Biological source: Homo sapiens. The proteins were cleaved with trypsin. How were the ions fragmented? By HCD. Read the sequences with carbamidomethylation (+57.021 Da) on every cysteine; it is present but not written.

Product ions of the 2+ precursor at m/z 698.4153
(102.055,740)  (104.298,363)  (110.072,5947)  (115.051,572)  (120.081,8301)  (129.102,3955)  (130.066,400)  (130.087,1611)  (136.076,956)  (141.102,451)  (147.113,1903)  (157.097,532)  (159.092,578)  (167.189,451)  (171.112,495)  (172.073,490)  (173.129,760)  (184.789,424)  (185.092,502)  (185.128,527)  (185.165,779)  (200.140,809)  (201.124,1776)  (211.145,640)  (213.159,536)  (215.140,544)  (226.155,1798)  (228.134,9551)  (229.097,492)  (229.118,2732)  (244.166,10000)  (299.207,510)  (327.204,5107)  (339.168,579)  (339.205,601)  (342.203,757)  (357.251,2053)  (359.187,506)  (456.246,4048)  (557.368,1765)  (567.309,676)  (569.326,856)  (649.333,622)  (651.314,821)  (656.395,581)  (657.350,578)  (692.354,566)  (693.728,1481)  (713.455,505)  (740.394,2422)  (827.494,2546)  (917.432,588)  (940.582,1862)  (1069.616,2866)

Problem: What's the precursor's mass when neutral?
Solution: 1394.816 Da, which is the difference m/z − 1.00728 multiplied by 2.

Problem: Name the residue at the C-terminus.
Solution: Lysine, symbol K.

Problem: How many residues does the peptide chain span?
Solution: 13 amino acid residues.

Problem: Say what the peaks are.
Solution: immonium E = 102.055; b1 = 115.051; y1-H2O = 129.102; y1-NH3 = 130.087; y1 = 147.113; GV internal = 157.097; NG internal = 172.073; SL-CO internal = 173.129; LV-CO internal = 185.165; a2 = 200.140; SL internal = 201.124; IP internal = 211.145; LV internal = 213.159; y2-H2O = 226.155; b2 = 228.134; VE internal = 229.118; y2 = 244.166; a3 = 299.207; b3 = 327.204; LVE internal = 342.203; y3 = 357.251; b4 = 456.246; y5 = 557.368; b5 = 569.326; y7 = 713.455; b7 = 740.394; y8 = 827.494; y9 = 940.582; y10 = 1069.616

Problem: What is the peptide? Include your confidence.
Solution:
- (carb)-ALVELNGVSLIPK - near certain

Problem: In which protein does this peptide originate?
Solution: General transcription factor II-I repeat domain-containing protein 1 (GTF2IRD1, Q9UHL9), residues 213 to 225.